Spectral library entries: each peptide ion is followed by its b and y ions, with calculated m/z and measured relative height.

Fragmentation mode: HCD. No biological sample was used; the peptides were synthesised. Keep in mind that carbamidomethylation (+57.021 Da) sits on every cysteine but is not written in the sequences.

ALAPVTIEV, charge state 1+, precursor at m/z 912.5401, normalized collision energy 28
185.128 90 b2
247.129 130 y2
256.166 120 b3
353.218 130 b4
452.287 360 b5
461.261 120 y4
553.334 400 b6
657.382 999 y6
666.419 240 b7
728.419 140 y7
795.461 140 b8

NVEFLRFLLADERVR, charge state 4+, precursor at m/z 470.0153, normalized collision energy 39
175.119 80 y1
214.119 30 b2
215.648 80 y3(2+)
274.187 50 y2
280.169 999 y4(2+)
337.683 20 y5(2+)
373.201 30 y6(2+)
425.582 20 y10(3+)
429.743 60 y7(2+)
463.277 30 y11(3+)
486.285 30 y8(2+)
512.300 110 y12(3+)
555.314 130 y13(3+)
559.331 10 y4
559.819 50 y9(2+)
588.337 20 y14(3+)

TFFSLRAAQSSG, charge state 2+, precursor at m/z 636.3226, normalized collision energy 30
163.071 220 y2
249.123 599 b2
250.103 80 y3
378.162 60 y4
396.192 70 b3
412.227 30 b7(2+)
512.265 50 y10(2+)
555.291 40 b10(2+)
676.337 130 y7
752.409 80 b6
789.421 130 y8
823.446 70 b7
876.453 509 y9
894.483 220 b8
1022.542 260 b9
1023.522 999 y10
1109.574 90 b10